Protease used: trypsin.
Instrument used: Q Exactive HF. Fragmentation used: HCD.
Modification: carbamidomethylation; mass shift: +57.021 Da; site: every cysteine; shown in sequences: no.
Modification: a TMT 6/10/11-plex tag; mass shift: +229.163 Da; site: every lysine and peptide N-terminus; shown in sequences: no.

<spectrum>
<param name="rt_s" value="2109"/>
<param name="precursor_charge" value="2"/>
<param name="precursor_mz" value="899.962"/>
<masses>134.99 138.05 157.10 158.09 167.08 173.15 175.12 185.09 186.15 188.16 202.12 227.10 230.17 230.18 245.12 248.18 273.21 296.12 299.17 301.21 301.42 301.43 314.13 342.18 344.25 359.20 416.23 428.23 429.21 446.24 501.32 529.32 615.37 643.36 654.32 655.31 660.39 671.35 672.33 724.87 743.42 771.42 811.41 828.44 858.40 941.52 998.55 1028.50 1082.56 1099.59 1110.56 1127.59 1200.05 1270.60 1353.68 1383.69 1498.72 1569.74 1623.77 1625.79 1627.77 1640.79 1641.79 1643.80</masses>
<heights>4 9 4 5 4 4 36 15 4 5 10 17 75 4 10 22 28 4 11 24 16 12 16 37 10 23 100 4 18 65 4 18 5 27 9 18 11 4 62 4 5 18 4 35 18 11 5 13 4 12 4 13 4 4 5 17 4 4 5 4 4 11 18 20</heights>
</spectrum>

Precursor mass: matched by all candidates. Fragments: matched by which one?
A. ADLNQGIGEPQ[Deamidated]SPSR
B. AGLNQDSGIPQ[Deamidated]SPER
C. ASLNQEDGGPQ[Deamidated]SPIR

The peptide is ADLNQGIGEPQ[Deamidated]SPSR (A). In terms of matched b and y ions, the counts are 19 for A, 4 for B and 6 for C.

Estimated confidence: 98%
Annotation: 157.10: internal SP-CO | 158.09: y1-NH3 | 167.08: internal SP-H2O | 175.12: y1 | 185.09: internal SP | 227.10: internal EP | 230.17: cleaved tag | 245.12: y2-NH3 | 273.21: a1 | 296.12: internal PQ[Deamidated]S-H2O | 299.17: internal QGI | 301.21: b1 | 314.13: internal PQ[Deamidated]S | 342.18: y3-NH3 | 359.20: y3 | 416.23: b2 | 428.23: y4-H2O | 429.21: y4-NH3 | 446.24: y4 | 501.32: a3 | 529.32: b3 | 615.37: a4 | 643.36: b4 | 654.32: y6-H2O | 655.31: y6-NH3 | 672.33: y6 | 743.42: a5 | 771.42: b5 | 811.41: b6-NH3 | 828.44: b6 | 858.40: y8 | 941.52: b7 | 998.55: b8 | 1028.50: y10 | 1099.59: a9 | 1110.56: b9-NH3 | 1127.59: b9 | 1270.60: y12 | 1353.68: b11 | 1383.69: y13 | 1498.72: y14